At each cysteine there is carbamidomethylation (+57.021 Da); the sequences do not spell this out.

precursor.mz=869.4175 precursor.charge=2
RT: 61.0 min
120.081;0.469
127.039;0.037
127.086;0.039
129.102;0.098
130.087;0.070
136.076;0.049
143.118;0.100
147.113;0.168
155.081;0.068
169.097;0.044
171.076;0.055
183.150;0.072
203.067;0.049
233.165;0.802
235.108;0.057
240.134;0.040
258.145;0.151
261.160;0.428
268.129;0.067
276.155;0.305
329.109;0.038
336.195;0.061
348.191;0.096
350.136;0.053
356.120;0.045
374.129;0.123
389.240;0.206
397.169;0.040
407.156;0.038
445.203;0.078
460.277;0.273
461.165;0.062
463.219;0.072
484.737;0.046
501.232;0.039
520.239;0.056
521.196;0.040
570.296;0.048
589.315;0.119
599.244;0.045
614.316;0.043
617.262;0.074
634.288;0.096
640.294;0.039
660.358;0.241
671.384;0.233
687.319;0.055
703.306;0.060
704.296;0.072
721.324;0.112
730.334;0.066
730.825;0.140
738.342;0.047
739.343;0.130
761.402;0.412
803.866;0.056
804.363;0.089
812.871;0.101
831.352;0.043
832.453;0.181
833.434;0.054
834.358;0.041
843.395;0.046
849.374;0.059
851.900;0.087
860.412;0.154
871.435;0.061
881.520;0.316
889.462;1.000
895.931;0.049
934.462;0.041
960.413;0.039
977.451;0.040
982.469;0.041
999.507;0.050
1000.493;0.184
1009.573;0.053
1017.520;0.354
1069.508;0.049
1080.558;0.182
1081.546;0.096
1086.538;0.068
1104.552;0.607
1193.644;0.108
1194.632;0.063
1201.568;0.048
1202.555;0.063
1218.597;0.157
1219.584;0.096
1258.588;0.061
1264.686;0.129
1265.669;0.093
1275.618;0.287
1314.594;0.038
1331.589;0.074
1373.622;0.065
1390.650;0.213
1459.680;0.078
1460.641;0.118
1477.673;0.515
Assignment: LFSDGNSQGATAEAIEK (prob. 0.99)
Modified residues: none | Chemical formula: C73H116N20O29 | Calculated mass: 1736.8217 Da | Mass error: -0.7 ppm | Cleavages seen: 15 of 16 | Neutral mass: 1736.820 Da | Termini: one end was not made by the enzyme | Residues whose order the peaks leave open: G9-A10
Assigned peaks: 889.462 y9, 233.165 a2, 1104.552 y11, 1477.673 y15, 120.081 immonium F, 261.160 b2, 761.402 y7, 1017.520 y10, 276.155 y2, 1275.618 y13, 460.277 y4, 660.358 y6, 1390.650 y14, 389.240 y3, 1000.493 y10-17, 147.113 y1, 1218.597 y12, 860.412 parent-18^2+, 258.145 y2-18, 730.825 y15-17^2+, 739.343 y15^2+, 374.129 int SDGN, 589.315 y5, 1460.641 y15-17, 721.324 b7, 812.871 y16^2+, 129.102 y1-18, 348.191 b3, 634.288 b6, 804.363 y16-17^2+, 1459.680 y15-18, 445.203 b4-18, 1331.589 b14-18, 617.262 b6-17, 704.296 b7-17, 463.219 b4, 130.087 y1-17, 1086.538 y11-18, 730.334 y15-18^2+, 1373.622 y14-17, 1258.588 y13-17, 703.306 b7-18, 849.374 b8, 235.108 int FS, 803.866 y16-18^2+, 520.239 b5, 687.319 y14-17^2+, 350.136 int FSD, 999.507 y10-18, 203.067 int SD, 1201.568 y12-17, 831.352 b8-18, 960.413 b10-17, 407.156 int FSDG

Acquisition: In terms of species, the sample is from Rattus norvegicus. Recorded for this sample: material: decellularized polycaprolactone fiber reinforced biotube. Proteins were proteolysed with trypsin. Acquisition: HCD on Orbitrap Fusion.